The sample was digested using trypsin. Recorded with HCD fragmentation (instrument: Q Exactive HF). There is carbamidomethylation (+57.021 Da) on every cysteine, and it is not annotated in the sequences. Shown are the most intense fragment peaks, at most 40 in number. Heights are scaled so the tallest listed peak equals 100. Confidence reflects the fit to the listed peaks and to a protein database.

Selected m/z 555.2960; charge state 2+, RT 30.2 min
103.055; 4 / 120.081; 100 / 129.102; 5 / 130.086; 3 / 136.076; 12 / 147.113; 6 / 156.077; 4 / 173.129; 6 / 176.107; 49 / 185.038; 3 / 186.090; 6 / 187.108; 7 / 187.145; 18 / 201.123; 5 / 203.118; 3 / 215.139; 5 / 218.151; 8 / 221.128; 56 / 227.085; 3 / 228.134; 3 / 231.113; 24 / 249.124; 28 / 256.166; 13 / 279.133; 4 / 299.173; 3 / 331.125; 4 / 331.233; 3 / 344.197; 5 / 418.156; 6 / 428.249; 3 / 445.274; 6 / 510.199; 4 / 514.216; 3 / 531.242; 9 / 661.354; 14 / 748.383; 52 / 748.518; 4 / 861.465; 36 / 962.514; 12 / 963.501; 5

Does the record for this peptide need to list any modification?
The answer is no.

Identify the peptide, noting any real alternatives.
FTISSENLAK
Posterior probability: 99%

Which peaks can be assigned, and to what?
120.08  immonium F
129.10  y1-H2O
130.09  y1-NH3
147.11  y1
187.15  int TI-CO
201.12  y2-NH3
215.14  int TI
218.15  y2
221.13  a2
228.13  int NL
231.11  b2-H2O
249.12  b2
299.17  int NLA
331.13  int SEN
331.23  y3
344.20  b3-H2O
418.16  int SSEN
428.25  y4-NH3
445.27  y4
661.35  y6
748.38  y7
861.47  y8
962.51  y9

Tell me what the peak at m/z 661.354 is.
The ion observed at m/z 661.354 is y6. It represents the last 6 residues (SENLAK), charge 1+.

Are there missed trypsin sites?
None present.

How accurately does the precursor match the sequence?
Against the calculated m/z of 555.2955, the error is +0.9 ppm.